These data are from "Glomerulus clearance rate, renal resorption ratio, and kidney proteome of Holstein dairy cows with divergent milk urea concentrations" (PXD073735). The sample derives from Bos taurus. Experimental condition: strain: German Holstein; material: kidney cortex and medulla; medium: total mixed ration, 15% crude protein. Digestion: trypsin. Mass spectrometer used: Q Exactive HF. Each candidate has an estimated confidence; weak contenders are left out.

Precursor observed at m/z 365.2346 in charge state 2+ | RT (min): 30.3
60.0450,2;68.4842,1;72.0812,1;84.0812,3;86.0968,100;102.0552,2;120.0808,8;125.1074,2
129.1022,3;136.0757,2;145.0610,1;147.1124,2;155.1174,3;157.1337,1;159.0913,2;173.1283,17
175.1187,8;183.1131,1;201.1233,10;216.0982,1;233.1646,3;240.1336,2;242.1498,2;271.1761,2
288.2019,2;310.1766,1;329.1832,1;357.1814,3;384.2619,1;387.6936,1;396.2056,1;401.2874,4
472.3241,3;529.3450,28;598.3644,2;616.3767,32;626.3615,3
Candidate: LSGALLR - 90%
PTMs: none
Calculated monoisotopic mass: 728.4545 Da
Mass error: +0.2 ppm
Explained intensity: 84%
Backbone bonds with an ion: 6 of 6
Residues whose order the peaks leave open: none
Annotation:
60.0450,2 imm S;68.4842,1 unknown;72.0812,1 unknown;84.0812,3 unknown;86.0968,100 imm L/I;102.0552,2 unknown;120.0808,8 unknown;125.1074,2 unknown
129.1022,3 unknown;136.0757,2 unknown;145.0610,1 int SG;147.1124,2 unknown;155.1174,3 unknown;157.1337,1 unknown;159.0913,2 unknown;173.1283,17 a2
175.1187,8 y1;183.1131,1 b2-18;201.1233,10 b2;216.0982,1 int SGA;233.1646,3 unknown;240.1336,2 b3-18;242.1498,2 int GAL;271.1761,2 y2-17
288.2019,2 y2;310.1766,1 unknown;329.1832,1 b4;357.1814,3 unknown;384.2619,1 y3-17;387.6936,1 unknown;396.2056,1 unknown;401.2874,4 y3
472.3241,3 y4;529.3450,28 y5;598.3644,2 y6-18;616.3767,32 y6;626.3615,3 unknown